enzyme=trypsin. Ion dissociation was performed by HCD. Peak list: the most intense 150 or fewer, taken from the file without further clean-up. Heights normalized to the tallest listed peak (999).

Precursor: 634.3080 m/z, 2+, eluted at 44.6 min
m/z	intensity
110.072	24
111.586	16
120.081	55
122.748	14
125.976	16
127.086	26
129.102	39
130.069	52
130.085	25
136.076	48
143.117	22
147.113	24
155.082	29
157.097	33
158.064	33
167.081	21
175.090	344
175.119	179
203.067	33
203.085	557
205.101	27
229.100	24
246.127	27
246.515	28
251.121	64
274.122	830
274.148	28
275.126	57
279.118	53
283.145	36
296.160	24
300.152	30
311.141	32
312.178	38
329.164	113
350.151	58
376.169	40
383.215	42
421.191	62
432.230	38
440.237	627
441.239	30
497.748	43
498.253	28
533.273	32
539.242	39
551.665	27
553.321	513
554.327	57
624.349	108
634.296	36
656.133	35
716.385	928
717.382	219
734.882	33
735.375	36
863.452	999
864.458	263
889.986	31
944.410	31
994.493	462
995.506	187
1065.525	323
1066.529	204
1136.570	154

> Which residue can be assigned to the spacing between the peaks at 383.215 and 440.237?
The two peaks differ by 57.022; this matches glycine (G), residue mass 57.021.

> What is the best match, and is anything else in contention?
MAAMFYIGAHR
Posterior probability: 0.99

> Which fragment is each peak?
y7+ = 863.452; y6+ = 716.385; b3+ = 274.122; y4+ = 440.237; b2+ = 203.085; y5+ = 553.321; y8+ = 994.493; a2+ = 175.090; y9+ = 1065.525; y7+ isotope = 864.458; y6+ isotope = 717.382; y9+ isotope = 1066.529; y1+ = 175.119; y10+ = 1136.570; int(MF-CO) = 251.121; int(AAMF) = 421.191; int(AMF) = 350.151; y5+ isotope = 554.327; b3+ isotope = 275.126; immonium F = 120.081; int(MF) = 279.118; immonium Y = 136.076; y8++ = 497.748; y3+ = 383.215; y7++ = 432.230; y2+ = 312.178; int(FY-CO) = 283.145; y9++ = 533.273; int(FY) = 311.141; y4+ isotope = 441.239; y8++ isotope = 498.253; a3+ = 246.127; immonium H = 110.072

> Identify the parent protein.
Mitogen-activated protein kinase kinase kinase 19 (MAP3K19, Q56UN5), residues 1273 to 1283.

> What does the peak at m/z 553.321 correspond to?
m/z 553.321 corresponds to y5+, i.e. the last 5 residues (IGAHR), charge 1+.

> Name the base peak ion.
The signal at m/z 863.452 is annotated y7+: the last 7 residues (FYIGAHR), charge 1+.

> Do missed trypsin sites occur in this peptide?
None.